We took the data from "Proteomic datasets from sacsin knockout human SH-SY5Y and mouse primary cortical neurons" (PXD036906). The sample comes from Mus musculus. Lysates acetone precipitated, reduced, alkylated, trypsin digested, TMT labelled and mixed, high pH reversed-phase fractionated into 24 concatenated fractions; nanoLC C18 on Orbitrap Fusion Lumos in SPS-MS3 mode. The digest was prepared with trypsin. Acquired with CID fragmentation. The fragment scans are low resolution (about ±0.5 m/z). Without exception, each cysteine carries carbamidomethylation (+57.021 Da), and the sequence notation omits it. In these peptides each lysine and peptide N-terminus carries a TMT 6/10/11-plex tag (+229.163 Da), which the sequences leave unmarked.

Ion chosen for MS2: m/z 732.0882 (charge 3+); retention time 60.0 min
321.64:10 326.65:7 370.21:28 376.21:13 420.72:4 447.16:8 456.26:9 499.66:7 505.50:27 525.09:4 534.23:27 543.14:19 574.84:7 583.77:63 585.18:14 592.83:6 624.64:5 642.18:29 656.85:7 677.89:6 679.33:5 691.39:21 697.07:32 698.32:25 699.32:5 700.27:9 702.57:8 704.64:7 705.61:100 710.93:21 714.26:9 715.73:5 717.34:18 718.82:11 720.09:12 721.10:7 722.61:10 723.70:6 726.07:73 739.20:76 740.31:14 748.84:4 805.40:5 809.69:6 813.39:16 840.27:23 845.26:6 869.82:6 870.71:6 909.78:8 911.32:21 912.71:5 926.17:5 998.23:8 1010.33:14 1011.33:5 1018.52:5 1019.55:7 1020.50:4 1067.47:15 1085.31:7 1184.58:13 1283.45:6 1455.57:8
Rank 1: IIEIN(deam)GQSVVATPHEK
Confidence: firm
Chemical formula: C92[13C]8H166N22[15N]2O30
Mass error: +0.8 ppm
Explained intensity: 62%
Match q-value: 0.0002
Source protein: Amyloid-beta A4 precursor protein-binding family A member 1 (Apba1, B2RUJ5)
Position in protein: 793-808
Order taken from the database: I1-I2, G6-Q7
Peaks accounted for:
| m/z | ion |
|---|---|
| 321.64 | y_3^2 |
| 370.21 | y_4^2 |
| 376.21 | y_1 |
| 420.72 | y_5^2 |
| 456.26 | b_2 or y_6^2 |
| 534.23 | b_8-18^2 |
| 543.14 | b_8^2 |
| 583.77 | b_9-18^2 |
| 585.18 | b_3 |
| 592.83 | b_9^2 |
| 642.18 | y_3 |
| 677.89 | b_11^2 |
| 691.39 | y_11^2 |
| 698.32 | b_4 |
| 699.32 | b_4+i |
| 726.07 | prec-18^3 |
| 739.20 | y_4 |
| 740.31 | y_4+i |
| 748.84 | y_12^2 |
| 805.40 | y_13^2 |
| 813.39 | b_5 |
| 840.27 | y_5 |
| 845.26 | b_14^2 |
| 869.82 | y_14^2 |
| 909.78 | b_15^2 |
| 911.32 | y_6 |
| 998.23 | b_7 |
| 1010.33 | y_7 |
| 1011.33 | y_7+i |
| 1067.47 | b_8-18 |
| 1085.31 | b_8 |
| 1184.58 | b_9 |
| 1283.45 | b_10 |
| 1455.57 | b_12 |